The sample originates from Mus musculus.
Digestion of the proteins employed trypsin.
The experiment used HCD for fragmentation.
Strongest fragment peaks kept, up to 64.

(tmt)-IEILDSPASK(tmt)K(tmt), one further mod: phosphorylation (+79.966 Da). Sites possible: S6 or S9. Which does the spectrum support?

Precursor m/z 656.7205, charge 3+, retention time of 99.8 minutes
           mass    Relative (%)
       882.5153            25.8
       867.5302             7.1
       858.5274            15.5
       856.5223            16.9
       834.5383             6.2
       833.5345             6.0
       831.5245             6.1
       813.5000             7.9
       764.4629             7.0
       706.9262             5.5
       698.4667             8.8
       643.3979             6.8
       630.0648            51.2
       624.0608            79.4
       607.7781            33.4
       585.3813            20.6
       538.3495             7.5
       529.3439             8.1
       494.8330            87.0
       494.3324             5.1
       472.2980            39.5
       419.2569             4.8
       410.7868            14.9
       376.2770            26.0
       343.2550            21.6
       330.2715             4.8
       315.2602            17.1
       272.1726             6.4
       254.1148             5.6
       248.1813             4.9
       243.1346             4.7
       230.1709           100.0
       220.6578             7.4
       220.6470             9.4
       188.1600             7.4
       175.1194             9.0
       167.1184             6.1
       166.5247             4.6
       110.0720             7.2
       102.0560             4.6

Compatible with y3++ at 410.7868 and y5++ at 494.8330: S6. Not compatible: S9. (tmt)-IEILDS(ph)PASK(tmt)K(tmt), with S6 as the site.

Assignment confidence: very high, 99%
Fragment ions: 102.0560 Imm-E | 230.1709 intact tag | 243.1346 int(EI) | 315.2602 a1 | 343.2550 b1 | 376.2770 y1 | 410.7868 y3++ | 472.2980 b2 | 494.8330 y5++ | 529.3439 y6-H3PO4++ | 585.3813 b3 | 624.0608 parent-H3PO4+++ | 643.3979 y8-H3PO4++ | 698.4667 b4 | 764.4629 y10-H3PO4++ | 813.5000 b5 | 882.5153 b6-H3PO4